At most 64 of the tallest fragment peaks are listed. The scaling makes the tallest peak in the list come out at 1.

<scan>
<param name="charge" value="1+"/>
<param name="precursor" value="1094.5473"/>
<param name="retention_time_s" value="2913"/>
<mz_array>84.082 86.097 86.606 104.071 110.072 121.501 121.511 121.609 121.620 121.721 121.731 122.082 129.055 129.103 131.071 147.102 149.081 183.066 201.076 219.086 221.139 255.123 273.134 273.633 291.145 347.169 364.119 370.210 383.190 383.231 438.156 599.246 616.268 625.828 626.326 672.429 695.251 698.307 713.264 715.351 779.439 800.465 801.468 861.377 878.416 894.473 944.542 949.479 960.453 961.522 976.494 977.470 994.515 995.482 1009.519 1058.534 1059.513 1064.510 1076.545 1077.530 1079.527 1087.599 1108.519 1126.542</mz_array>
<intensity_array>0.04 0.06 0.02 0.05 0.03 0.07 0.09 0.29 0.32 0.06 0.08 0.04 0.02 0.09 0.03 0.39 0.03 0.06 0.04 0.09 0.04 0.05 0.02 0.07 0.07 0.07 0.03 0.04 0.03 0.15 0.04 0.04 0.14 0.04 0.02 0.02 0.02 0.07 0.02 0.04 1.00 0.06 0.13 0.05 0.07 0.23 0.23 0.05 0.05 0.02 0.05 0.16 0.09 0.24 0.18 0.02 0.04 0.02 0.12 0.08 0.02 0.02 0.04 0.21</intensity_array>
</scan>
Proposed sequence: AEDGSRVYVV - firm
PTMs: none
Molecular formula: C47H75N13O17
Calculated monoisotopic mass: 1093.5404 Da
Mass error: -0.3 ppm
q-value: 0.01
Source protein: TraB domain-containing protein (TRABD, Q9H4I3)
Taxon: Homo sapiens
Neutral mass: 1093.540 Da
Labelled peaks: 599.246: b(6)-NH3 | 616.268: b(6) | 698.307: b(7)-NH3 | 779.439: y(7) | 861.377: b(8)-NH3 | 878.416: b(8) | 894.473: y(8) | 949.479: a(9) | 960.453: b(9)-NH3 | 977.470: b(9) | 1076.545: parent-H2O | 1077.530: parent-NH3

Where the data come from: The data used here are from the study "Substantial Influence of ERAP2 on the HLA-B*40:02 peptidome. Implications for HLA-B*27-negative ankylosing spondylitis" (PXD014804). Species of origin: Homo sapiens. Recorded for this sample: strain: HMy2.C1R transfected with HLA-B*40:02; material: B lymphoblastoid cells; extract: HLA class I-bound peptides (W6/32 immunoaffinity, acid elution). These are peptides measured without any protease digest. Peptides were fragmented with HCD and the spectra were recorded on Q Exactive.